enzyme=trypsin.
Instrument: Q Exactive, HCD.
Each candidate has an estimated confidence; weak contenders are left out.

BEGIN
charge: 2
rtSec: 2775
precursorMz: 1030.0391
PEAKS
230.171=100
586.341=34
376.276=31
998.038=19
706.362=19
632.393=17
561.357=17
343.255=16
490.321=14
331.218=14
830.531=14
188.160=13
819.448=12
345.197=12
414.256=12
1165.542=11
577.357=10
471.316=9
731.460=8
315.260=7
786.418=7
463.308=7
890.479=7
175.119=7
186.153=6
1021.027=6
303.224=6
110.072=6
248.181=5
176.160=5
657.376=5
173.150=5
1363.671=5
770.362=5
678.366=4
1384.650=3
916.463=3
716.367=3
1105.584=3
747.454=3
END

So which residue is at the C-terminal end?
Lysine, written K.

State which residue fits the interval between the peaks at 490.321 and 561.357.
That is a gap of 71.036, so it matches alanine (A) (residue mass 71.037).

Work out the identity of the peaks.
376.276 = y1; 490.321 = y2; 561.357 = y3; 632.393 = y4; 731.460 = y5; 830.531 = y6; 1105.584 = y8; 331.218 = b1; 770.362 = b4; 414.256 = b2-64; 706.362 = b4-64; 819.448 = b5-64; 890.479 = b6-64; 1165.542 = b8-64; 1363.671 = b10-64; 303.224 = a1; 998.038 = parent-64^2; 1021.027 = parent-18^2; 230.171 = tag ion

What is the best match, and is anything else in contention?
1. (+229.16)-TM(+15.99)YELAC(+57.02)DVVAANK(+229.16): 0.99